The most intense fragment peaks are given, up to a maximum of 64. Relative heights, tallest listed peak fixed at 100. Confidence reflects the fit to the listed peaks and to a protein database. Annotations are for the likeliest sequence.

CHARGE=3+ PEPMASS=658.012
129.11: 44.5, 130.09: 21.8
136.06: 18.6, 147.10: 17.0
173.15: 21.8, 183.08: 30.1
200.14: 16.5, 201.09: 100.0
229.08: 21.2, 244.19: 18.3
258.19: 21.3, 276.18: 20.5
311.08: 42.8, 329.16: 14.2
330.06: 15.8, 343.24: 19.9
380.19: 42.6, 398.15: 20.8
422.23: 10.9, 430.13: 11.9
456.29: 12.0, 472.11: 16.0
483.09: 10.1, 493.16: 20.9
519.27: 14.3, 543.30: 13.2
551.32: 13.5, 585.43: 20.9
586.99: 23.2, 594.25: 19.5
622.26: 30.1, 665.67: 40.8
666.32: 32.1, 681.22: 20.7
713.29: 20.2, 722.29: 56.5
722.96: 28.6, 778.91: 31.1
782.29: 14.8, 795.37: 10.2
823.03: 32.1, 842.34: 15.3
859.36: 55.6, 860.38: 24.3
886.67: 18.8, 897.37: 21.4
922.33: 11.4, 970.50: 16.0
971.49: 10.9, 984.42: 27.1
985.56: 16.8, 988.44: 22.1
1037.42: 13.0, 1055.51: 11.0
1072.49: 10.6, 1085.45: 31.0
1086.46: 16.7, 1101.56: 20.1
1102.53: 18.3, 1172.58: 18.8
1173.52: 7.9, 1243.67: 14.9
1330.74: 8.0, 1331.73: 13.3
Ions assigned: 147.10 y1 +K, 276.18 y2 +E, 519.27 y4 +KD, 859.36 y7 +PDK, 430.13 y7++, 988.44 y8 +E, 1101.56 y9 +I, 551.32 y9++, 1172.58 y10 +A, 586.99 y10++, 1243.67 y11 +A, 622.26 y11++, 1330.74 y12 +S, 665.67 y12++, 722.29 y13++ +I, 778.91 y14++ +L, 886.67 y16++ +QS, 922.33 y17++ +A, 201.09 b2 +EA, 329.16 b3 +Q, 984.42 b10, 493.16 b10++, 129.11 y1-H2O, 842.34 y7-NH3, 970.50 y8-H2O, 183.08 b2-H2O, 311.08 b3-H2O, 398.15 b4-H2O, 173.15 a2, 782.29 b8-H2O or b15-H2O++, 860.38 y7 isotope, 971.49 y8-H2O isotope, 985.56 b10 isotope, 1173.52 y10 isotope
Call: EAQSLISAAIEPDKKDEK
Match confidence: very high, 99%
Modified residues: none | Monoisotopic mass: 1971.0161 Da | Explained intensity: 60% | Cleavages seen: 14 of 17 | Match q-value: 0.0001 | Neutral mass: 1971.014 Da

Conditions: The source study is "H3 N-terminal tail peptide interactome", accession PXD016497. Sampled organism(s): Xenopus laevis. Recorded for this sample: material: egg extract; extract: biotinylated H3.3 N-terminal tail peptide pull-down, streptavidin beads. Protein cleavage by trypsin. MS2 spectra: HCD, acquired on Orbitrap Fusion. Fragment tolerance: 0.5 m/z.